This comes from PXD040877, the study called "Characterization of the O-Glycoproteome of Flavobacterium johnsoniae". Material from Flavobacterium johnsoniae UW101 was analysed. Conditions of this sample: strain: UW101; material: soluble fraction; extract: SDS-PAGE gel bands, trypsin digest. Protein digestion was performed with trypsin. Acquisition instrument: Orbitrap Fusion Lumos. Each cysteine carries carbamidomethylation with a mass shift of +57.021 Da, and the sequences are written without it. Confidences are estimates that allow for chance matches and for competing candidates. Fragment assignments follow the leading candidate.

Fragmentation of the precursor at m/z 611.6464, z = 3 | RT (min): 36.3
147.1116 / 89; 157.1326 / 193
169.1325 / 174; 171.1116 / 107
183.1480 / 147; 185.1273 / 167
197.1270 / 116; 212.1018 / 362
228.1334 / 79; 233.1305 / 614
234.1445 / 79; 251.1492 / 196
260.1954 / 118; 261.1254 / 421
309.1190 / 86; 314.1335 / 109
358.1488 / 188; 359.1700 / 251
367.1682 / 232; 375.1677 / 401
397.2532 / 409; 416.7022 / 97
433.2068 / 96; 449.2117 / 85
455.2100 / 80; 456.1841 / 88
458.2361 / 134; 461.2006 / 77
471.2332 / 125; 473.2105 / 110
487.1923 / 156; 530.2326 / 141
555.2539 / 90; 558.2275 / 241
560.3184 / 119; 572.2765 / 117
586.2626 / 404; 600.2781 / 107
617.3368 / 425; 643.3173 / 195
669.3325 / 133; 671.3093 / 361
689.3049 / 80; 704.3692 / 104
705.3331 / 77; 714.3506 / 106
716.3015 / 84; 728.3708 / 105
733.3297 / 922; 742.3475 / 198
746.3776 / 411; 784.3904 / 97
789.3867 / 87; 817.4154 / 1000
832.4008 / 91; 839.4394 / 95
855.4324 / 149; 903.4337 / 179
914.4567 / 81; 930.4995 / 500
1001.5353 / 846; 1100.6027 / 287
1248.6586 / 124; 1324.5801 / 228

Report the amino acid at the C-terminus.
K = lysine.

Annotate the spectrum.
147.1116 [y1+]; 260.1954 [y2+]; 397.2532 [y3+]; 560.3184 [y4+]; 617.3368 [y5+]; 746.3776 [y6+]; 817.4154 [y7+]; 930.4995 [y8+]; 1001.5353 [y9+]; 1100.6027 [y10+]; 261.1254 [b2+]; 375.1677 [b3+]; 586.2626 [b5+]; 733.3297 [b6+]; 832.4008 [b7+]; 903.4337 [b8+]; 728.3708 [y6-H2O+]; 197.1270 [b2-CH4SO+]; 669.3325 [b6-CH4SO+]; 716.3015 [b6-NH3+]; 839.4394 [b8-CH4SO+]; 233.1305 [a2+]; 705.3331 [a6+]; 157.1326 [internal AI-CO]; 171.1116 [internal VA]; 185.1273 [internal AI]; 212.1018 [internal NP]; 228.1334 [internal IN]; 251.1492 [internal HI]; 358.1488 [internal GYH]; 359.1700 [internal PNF]; 458.2361 [internal PNFV]; 471.2332 [internal GYHI]; 473.2105 [internal NPNF]; 487.1923 [internal EGYH]

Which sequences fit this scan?
M(ox)INPNFVAIAEGYHIK
Posterior probability: 99%

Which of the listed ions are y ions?
y1, y2, y3, y4, y5, y6, y7, y8, y9 and y10.

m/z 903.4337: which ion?
Peak at m/z 903.4337, assigned b8+: the first 8 residues (MINPNFVA), charge 1+.

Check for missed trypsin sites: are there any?
Missed sites: 0.